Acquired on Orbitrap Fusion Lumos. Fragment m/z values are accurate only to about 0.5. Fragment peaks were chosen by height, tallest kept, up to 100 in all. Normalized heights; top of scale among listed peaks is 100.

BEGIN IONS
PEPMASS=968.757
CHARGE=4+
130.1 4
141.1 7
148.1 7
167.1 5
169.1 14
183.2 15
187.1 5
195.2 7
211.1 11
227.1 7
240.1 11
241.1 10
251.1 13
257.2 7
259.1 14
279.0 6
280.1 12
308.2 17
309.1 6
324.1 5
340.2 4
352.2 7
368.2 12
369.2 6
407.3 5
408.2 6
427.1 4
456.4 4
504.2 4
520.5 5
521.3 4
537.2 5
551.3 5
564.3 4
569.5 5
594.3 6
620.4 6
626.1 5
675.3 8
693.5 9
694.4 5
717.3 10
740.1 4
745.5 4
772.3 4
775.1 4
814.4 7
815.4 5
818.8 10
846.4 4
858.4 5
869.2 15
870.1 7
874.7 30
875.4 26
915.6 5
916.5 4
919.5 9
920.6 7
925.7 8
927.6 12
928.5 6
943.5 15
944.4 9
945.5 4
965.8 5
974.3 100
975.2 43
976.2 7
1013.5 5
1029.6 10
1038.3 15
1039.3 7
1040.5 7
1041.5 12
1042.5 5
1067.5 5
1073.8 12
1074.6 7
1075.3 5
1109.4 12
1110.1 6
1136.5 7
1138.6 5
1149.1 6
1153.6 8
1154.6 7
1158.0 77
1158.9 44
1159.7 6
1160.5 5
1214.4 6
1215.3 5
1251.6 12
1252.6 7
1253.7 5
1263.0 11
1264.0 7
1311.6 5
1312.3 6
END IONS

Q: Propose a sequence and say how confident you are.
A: LPPPPDQLS[Phospho]PEPPLPAAQPLTSASTLTRPEVPQPPR [0.99]

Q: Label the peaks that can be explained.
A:
  183.2 a2
  211.1 b2
  280.1 a3
  308.2 b3
  352.2 y3-NH3
  594.3 y5
  693.5 y6
  694.4 y6 iso1
  717.3 a7
  745.5 b7
  818.8 y15++
  858.4 b8
  869.2 y16++
  874.7 y25+++
  919.5 y8
  920.6 y8 iso1
  925.7 y17++
  927.6 b9-H3PO4
  928.5 b9-H3PO4 iso1
  974.3 y18++
  1038.3 y19++
  1073.8 y20++
  1109.4 y21++
  1153.6 b11-H3PO4 or b22-H2O++
  1158.0 y22++
  1214.4 y23++
  1251.6 b11
  1252.6 b11 iso1
  1263.0 y24++

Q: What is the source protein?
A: Coiled-coil and C2 domain-containing protein 1A (Cc2d1a, Q8K1A6), residues 304 to 339.

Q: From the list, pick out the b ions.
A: b2, b3, b7, b8 and b11.